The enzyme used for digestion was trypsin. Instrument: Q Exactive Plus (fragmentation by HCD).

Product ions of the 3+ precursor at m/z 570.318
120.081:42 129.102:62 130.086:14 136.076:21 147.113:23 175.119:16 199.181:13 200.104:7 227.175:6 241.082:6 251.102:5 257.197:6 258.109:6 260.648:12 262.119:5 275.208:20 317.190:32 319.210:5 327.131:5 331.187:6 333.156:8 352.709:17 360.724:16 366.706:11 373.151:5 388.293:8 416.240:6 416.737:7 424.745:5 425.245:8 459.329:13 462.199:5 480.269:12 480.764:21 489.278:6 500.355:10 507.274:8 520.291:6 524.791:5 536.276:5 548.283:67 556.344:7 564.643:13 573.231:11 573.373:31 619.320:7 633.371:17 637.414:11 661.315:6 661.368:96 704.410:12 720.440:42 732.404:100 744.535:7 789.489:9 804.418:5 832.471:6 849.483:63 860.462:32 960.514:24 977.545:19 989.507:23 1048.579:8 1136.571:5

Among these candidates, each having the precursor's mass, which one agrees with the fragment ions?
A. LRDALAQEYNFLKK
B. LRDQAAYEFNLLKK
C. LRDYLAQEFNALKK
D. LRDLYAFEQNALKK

The answer is C. The counts of b and y ions that match are 3 for A, 3 for B, 21 for C and 14 for D.

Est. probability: 99%
Fragment matches: {"imm. F": 120.081, "y1-H2O": 129.102, "y1-NH3": 130.086, "imm. Y": 136.076, "y1": 147.113, "int AQ": 200.104, "y2-H2O": 257.197, "int QE": 258.109, "int FN": 262.119, "y2": 275.208, "b5++": 331.187, "int FNA": 333.156, "y6++": 360.724, "b6++": 366.706, "y3": 388.293, "y7-H2O++": 416.240, "y7++": 425.245, "y4": 459.329, "int EFNA": 462.199, "y8-H2O++": 480.269, "y8-NH3++": 480.764, "y8++": 489.278, "a4": 520.291, "y9++": 524.791, "b4": 548.283, "y5-NH3": 556.344, "parent-NH3+++": 564.643, "y5": 573.373, "a5": 633.371, "b5": 661.368, "a6": 704.410, "y6": 720.440, "b6": 732.404, "a7": 832.471, "y7": 849.483, "b7": 860.462, "y8-NH3": 960.514, "y8": 977.545, "b8": 989.507, "y9": 1048.579, "b9": 1136.571}